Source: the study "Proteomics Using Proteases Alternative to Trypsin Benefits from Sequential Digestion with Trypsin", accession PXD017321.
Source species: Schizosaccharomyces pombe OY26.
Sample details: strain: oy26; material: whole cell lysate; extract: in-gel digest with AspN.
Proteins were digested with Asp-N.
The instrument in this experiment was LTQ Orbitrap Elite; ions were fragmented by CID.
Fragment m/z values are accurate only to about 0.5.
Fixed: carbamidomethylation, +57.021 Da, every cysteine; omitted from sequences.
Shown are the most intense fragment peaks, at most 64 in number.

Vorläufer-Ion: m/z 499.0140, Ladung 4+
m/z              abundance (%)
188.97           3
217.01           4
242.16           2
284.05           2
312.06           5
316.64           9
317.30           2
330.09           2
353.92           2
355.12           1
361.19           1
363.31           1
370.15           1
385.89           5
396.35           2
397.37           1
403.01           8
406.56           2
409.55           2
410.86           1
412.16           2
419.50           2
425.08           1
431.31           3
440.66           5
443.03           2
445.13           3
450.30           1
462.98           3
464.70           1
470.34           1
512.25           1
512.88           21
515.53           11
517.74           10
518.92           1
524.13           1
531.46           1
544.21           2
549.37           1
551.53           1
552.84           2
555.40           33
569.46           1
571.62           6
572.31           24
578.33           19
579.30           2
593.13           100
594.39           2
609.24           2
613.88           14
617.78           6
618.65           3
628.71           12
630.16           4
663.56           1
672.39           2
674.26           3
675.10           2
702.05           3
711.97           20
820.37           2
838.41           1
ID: DTLLKPVAMYNDPFRRG (prob. 99%)
Elemental formula: C89H141N25O25S
Error: +0.9 ppm
Bonds covered: 9 of 16
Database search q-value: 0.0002
Protein: Glutamine synthetase (gln1, Q09179)
Position in protein: 77-93
Taxon: Schizosaccharomyces pombe
Measured neutral mass: 1992.027 Da
Residues the ladder does not order: D1-T2, P6-V7, N11-D12, P13-G17
Interpreted peaks:
y5²⁺	316.64
y7²⁺	431.31
y8²⁺	512.88
y9²⁺	578.33
y10²⁺	613.88
y12²⁺	711.97
y13³⁺	517.74
y14³⁺	555.40
y15³⁺	593.13
b2	217.01
b3-H2O	312.06
a2	188.97